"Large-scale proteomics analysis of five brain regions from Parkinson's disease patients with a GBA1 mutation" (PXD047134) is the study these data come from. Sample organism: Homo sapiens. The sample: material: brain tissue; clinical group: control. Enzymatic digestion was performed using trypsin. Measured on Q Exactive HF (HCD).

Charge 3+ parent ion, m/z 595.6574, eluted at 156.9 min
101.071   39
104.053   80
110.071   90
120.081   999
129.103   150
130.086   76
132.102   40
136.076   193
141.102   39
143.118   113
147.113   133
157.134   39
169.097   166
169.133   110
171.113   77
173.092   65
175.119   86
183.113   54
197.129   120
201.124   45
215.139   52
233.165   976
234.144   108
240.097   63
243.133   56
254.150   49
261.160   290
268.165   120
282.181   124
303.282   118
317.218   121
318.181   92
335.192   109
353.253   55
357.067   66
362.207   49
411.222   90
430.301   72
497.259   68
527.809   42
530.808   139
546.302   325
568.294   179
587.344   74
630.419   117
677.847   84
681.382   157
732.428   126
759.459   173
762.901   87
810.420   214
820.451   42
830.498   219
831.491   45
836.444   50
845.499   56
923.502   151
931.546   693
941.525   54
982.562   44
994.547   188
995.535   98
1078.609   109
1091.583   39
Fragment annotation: 147.113 -> y1+ | 234.144 -> y2+ | 335.192 -> y3+ | 732.428 -> y7+ | 845.499 -> y8+ | 982.562 -> y9+ | 677.847 -> y13++ | 762.901 -> y15++ | 836.444 -> y16++ | 261.160 -> b2+ | 318.181 -> b3+ | 129.103 -> y1-H2O+ | 130.086 -> y1-NH3+ | 233.165 -> a2+ | 110.071 -> imm(H) | 120.081 -> imm(F)
Top candidate: IFGIADDAHIGNLLTSK 0.99
Modifications: none | Formula: C80H129N21O25 | Error: +2.0 ppm | Protein's organism: Homo sapiens | Neutral mass: 1783.950 Da | Order not fixed by the main ion series: A5-A8, G11-L14
Apparently also in the isolation window: LFTAESLIGLK (2+), giving 317.218 -> y3+ | 362.207 -> b3+ | 430.301 -> y4+ | 630.419 -> y6+ | 759.459 -> y7+ | 830.498 -> y8+ | 931.546 -> y9+ | 1078.609 -> y10+